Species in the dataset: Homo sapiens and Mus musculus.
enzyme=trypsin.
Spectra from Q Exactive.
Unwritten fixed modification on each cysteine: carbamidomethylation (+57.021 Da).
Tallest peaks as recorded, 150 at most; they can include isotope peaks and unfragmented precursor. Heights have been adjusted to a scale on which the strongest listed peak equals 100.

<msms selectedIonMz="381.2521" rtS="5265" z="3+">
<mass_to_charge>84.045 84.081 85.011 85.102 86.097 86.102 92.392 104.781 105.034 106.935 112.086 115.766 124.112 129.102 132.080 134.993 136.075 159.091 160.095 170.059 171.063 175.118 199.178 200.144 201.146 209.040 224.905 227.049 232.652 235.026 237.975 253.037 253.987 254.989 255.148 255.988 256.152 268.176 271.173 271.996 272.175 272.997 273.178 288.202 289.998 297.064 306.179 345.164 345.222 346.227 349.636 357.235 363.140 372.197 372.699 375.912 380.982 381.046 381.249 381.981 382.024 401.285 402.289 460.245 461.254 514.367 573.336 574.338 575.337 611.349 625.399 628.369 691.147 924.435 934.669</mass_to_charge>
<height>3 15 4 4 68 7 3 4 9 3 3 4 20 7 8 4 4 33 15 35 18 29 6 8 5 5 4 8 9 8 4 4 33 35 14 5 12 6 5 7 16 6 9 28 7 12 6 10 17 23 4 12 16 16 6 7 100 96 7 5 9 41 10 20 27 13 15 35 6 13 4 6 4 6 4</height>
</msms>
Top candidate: KRLTELLLR
Chance of being right: 99%
Alternatives: none
Molecular formula: C51H96N16O13
Explained intensity: 24%
From protein: NADPH:adrenodoxin oxidoreductase, mitochondrial (FDXR, P22570)
Protein positions: 274-282
Observed mass: 1140.734 Da
Ion assignments: 175.118 [y1 +R]; 288.202 [y2 +L]; 401.285 [y3 +L]; 514.367 [y4 +L]; 628.369 [b5]; 271.173 [y2-NH3]; 625.399 [y5-H2O]; 268.176 [b2-NH3]; 611.349 [b5-NH3]; 306.179 [b5-NH3^2]; 381.249 [precursor^3]; 84.045 [imm. E-H2O]; 84.081 [imm. K-NH3]; 86.097 [imm. L/I]; 112.086 [imm. R-NH3]; 402.289 [y3+i]